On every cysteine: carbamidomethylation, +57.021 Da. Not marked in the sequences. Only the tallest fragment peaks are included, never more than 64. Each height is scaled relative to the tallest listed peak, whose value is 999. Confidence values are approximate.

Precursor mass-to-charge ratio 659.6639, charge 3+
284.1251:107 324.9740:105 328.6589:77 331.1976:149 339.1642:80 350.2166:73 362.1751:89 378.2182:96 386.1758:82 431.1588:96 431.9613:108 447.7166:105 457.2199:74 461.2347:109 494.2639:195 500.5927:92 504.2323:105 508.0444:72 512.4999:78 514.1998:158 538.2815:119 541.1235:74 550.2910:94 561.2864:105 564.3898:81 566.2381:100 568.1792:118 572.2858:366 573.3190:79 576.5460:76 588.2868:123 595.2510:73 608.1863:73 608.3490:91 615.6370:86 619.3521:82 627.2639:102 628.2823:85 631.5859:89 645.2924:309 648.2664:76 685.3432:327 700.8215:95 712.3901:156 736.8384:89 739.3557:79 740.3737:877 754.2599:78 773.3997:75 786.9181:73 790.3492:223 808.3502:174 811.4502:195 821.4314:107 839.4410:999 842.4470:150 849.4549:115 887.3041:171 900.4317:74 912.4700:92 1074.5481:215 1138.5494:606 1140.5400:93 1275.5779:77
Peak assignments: 331.1976 [y3 +PSK] | 494.2639 [y4 +Y] | 1138.5494 [y10] | 572.2858 [b5] | 740.3737 [b7 +PA] | 839.4410 [b8 +V] | 447.7166 [y8-H2O 2+] | 1074.5481 [y10-CH4SO] | 457.2199 [b4-H2O] | 362.1751 [b7-NH3 2+] | 821.4314 [b8-H2O] | 811.4502 [a8] | 284.1251 [int. PEG] | 431.1588 [int. PEGM(ox)] | 645.2924 [int. PEGM(ox)TL]
Top hit: KVCSPPAVPEGM(ox)TLYPSK
Assignment confidence: 90%
Molecular formula: C87H141N21O27S2 | Monoisotopic mass: 1975.9747 Da | Share of listed intensity explained: 47% | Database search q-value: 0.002 | Observed mass: 1975.970 Da

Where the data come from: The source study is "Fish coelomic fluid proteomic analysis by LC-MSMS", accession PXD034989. Whole fluids stacked on NuPAGE gel and in-gel trypsin digested; HPLC fractions digested in solution. nanoLC on Aurora C18 column with 120 min (fluids) or 40 min (fractions) gradient, timsTOF Pro PASEF DDA. The protease here was trypsin. Acquisition was done on timsTOF Pro.